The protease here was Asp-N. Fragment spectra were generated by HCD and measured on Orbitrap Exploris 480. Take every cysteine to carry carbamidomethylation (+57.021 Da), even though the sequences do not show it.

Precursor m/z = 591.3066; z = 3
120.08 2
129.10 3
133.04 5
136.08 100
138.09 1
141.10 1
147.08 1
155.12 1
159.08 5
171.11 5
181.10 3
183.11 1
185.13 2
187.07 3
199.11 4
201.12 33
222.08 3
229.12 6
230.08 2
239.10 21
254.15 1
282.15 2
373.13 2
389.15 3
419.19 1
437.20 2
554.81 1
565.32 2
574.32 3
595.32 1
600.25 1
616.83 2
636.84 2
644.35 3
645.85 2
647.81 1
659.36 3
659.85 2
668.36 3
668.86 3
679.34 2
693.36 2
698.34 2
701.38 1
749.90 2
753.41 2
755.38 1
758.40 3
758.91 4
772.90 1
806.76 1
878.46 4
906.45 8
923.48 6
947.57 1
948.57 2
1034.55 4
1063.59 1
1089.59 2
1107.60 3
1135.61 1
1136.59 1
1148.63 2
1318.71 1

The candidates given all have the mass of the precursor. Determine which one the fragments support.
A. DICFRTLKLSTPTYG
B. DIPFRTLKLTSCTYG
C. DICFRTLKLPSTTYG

The answer is A, DICFRTLKLSTPTYG.

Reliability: 0.99
Annotation:
imm(F)	120.08
imm(C(cam))	133.04
imm(Y)	136.08
int. TP-CO	171.11
int. TP-H2O	181.10
int. TP	199.11
a2	201.12
b2	229.12
y2	239.10
b3	389.15
y4-H2O	419.19
y4	437.20
b9-H2O++	565.32
b9++	574.32
b11-H2O++	659.36
b11-NH3++	659.85
b11++	668.36
b11++ 13C	668.86
b13-H2O++	758.40
b13-H2O++ 13C	758.91
a7	878.46
b7	906.45
b8	1034.55